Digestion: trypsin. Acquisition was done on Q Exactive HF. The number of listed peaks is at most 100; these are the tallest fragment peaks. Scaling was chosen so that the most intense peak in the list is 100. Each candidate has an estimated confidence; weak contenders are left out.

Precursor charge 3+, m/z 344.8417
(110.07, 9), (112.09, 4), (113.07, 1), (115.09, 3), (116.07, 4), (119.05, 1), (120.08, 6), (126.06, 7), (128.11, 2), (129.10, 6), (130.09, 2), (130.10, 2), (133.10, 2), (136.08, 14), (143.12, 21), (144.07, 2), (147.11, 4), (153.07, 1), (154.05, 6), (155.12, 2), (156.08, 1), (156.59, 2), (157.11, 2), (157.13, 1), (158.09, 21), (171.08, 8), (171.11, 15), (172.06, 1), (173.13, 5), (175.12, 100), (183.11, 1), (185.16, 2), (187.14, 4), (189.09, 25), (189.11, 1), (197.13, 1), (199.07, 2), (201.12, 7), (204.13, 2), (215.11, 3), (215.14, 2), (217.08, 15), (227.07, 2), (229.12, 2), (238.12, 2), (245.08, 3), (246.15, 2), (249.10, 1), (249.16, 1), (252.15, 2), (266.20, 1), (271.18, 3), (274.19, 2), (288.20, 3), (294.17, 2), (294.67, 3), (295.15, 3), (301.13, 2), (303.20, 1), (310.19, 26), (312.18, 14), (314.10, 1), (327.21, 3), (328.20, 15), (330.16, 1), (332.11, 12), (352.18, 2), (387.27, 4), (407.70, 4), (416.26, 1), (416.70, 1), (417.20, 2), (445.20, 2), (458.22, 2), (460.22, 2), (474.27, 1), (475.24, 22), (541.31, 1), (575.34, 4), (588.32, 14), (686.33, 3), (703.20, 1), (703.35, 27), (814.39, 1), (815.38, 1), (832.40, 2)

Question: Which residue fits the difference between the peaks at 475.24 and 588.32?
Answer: The gap comes to 113.08. The residue that fits is leucine or isoleucine (L/I), residue mass 113.08.

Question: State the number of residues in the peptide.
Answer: Length: 8 residues.

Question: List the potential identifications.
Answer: LSEDLYHR
Confidence: near certain, 99%
Lower-ranked matches: none found

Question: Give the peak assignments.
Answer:
| m/z | ion |
|---|---|
| 175.12 | y1 |
| 703.35 | y5 |
| 189.09 | SE-28 internal |
| 475.24 | y3 |
| 158.09 | y1-17 |
| 217.08 | SE internal |
| 136.08 | imm. Y |
| 312.18 | y2 |
| 588.32 | y4 |
| 332.11 | SED internal |
| 110.07 | imm. H |
| 201.12 | b2 |
| 173.13 | a2 |
| 407.70 | y6-18(2+) |
| 112.09 | imm. R-17 |
| 245.08 | ED internal |
| 295.15 | y2-17 |
| 294.67 | y4(2+) |
| 686.33 | y5-17 |
| 227.07 | ED-18 internal |
| 199.07 | SE-18 internal |
| 301.13 | YH internal |
| 832.40 | y6 |
| 229.12 | DL internal |
| 238.12 | y3(2+) |
| 352.18 | y5(2+) |
| 156.59 | y2(2+) |
| 460.22 | y7(2+) |
| 294.17 | y2-18 |
| 458.22 | y3-17 |
| 157.11 | y1-18 |
| 417.20 | a4 |
| 445.20 | b4 |
| 183.11 | b2-18 |
| 330.16 | b3 |
| 314.10 | SED-18 internal |
| 815.38 | y6-18 13C |
| 814.39 | y6-18 |
| 416.70 | y6(2+) |

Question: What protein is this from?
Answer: Chondroitin sulfate synthase 2 (CHPF, Q8IZ52), residues 740 to 747.